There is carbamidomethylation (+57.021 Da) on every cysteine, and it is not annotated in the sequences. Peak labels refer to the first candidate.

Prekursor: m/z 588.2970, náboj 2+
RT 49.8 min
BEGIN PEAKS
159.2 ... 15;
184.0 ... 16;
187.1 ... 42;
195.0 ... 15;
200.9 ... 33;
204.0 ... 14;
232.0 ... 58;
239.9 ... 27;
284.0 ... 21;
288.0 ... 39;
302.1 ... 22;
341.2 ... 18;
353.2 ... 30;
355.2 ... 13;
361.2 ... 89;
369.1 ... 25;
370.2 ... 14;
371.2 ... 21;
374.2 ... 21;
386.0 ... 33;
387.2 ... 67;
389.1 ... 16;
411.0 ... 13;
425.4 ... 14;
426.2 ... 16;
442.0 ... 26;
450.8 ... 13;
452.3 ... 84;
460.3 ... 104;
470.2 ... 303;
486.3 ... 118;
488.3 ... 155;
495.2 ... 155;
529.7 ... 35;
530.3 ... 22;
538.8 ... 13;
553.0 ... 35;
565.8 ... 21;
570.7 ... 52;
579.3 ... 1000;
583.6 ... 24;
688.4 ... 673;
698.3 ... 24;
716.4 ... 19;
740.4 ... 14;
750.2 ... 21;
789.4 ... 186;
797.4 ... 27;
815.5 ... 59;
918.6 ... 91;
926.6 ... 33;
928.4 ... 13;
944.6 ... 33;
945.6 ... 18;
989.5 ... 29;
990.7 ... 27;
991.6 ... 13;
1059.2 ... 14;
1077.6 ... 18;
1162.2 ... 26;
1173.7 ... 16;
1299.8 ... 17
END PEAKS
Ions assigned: 361.2 is y3 | 460.3 is y4 | 688.4 is y6 | 789.4 is y7 | 918.6 is y8 | 989.5 is y9 | 495.2 is y9²⁺ | 187.1 is b2 | 387.2 is b4 | 488.3 is b5 | 815.5 is b8 | 944.6 is b9 | 486.3 is y9-H2O²⁺ | 369.1 is b4-H2O | 470.2 is b5-H2O | 698.3 is b7-H2O | 797.4 is b8-H2O | 926.6 is b9-H2O | 159.2 is a2 | 579.3 is p-H2O²⁺ | 945.6 is b9 13C
Peptide candidates:
- VSAETPMVEGR: 0.99
Mods: none; Molecular formula: C48H82N14O18S; Calculated mass: 1174.5652 Da; Mass error: +12.1 ppm; Intensity explained: 77%; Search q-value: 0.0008; Source protein: Acetate--CoA ligase (acsA1, A0A975BJM0); Position in protein: 243-253; Measured neutral mass: 1174.579 Da; Order taken from the database: V1-S2, P6-M7, G10-R11

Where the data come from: The biological material was derived from Desulfonema magnum str. Montpellier. Conditions of this sample: material: cells; medium: benzoate; extract: whole-cell lysate, in-solution tryptic digest (shotgun). Cleavage enzyme: trypsin. The instrument in this experiment was Bruker Daltonics amaZon series. Expect fragment mass errors of up to 0.5 m/z.